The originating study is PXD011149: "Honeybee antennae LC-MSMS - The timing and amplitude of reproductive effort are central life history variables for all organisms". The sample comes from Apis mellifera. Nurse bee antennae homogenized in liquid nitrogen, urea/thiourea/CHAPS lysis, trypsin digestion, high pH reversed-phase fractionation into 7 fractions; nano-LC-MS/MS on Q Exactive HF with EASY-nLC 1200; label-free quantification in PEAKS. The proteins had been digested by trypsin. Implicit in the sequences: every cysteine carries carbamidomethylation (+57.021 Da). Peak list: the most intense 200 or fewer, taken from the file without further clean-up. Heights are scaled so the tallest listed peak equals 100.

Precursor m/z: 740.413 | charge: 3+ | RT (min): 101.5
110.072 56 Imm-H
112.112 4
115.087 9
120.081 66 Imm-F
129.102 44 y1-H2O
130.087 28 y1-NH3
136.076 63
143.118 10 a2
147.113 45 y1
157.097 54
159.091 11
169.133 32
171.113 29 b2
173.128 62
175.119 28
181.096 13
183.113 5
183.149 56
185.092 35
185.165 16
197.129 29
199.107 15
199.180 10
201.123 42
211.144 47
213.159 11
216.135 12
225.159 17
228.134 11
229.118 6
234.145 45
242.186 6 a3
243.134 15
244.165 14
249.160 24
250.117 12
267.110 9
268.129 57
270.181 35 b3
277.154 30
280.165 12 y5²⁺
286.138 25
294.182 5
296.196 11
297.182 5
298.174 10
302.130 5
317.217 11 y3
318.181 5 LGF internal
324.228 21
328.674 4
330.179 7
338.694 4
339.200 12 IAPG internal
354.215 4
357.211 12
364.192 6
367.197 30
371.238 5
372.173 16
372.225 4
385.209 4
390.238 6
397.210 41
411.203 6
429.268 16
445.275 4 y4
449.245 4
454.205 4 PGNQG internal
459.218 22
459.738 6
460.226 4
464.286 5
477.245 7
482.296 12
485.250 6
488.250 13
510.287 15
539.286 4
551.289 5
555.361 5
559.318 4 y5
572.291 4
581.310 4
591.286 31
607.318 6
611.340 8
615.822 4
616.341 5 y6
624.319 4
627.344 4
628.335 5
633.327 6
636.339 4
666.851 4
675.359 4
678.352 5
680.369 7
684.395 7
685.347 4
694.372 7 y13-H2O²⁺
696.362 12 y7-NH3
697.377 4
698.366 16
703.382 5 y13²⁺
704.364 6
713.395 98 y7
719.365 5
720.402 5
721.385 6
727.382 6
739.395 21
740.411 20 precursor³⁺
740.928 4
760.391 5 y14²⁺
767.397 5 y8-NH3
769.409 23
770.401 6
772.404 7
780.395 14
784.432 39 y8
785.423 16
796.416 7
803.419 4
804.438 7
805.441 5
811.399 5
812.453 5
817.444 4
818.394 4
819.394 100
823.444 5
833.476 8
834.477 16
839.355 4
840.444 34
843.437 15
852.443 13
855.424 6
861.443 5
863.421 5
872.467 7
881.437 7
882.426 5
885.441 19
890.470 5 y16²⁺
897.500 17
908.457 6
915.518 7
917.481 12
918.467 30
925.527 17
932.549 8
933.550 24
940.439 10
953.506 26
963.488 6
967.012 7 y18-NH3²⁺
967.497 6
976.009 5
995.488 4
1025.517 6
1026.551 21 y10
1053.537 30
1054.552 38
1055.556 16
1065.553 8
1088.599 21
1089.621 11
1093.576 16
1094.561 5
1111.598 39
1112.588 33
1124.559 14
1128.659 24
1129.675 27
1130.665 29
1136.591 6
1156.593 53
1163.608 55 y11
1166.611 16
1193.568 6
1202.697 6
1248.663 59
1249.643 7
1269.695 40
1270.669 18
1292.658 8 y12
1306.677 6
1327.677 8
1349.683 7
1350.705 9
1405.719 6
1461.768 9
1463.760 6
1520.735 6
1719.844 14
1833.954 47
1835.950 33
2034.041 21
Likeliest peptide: LGVLGFLNLEHEIAPGNQGLK (confident)
Formula: C101H163N27O29
Theoretical neutral mass: 2218.2110 Da
Cleavages seen: 15 of 20
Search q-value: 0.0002
Organism: Apis mellifera
Probable second peptide in the scan: SPTVLEELTHGTLAASTLYSK (3+, m/z 740.06): 185.092 [b2]; 234.145 [y2]; 286.138 [b3]; 385.209 [b4]; 397.210 [y3]; 611.340 [y5]; 698.366 [y6]; 769.409 [y7]; 840.444 [y8]; 1111.598 [y11]; 1248.663 [y12]; 1833.954 [y17]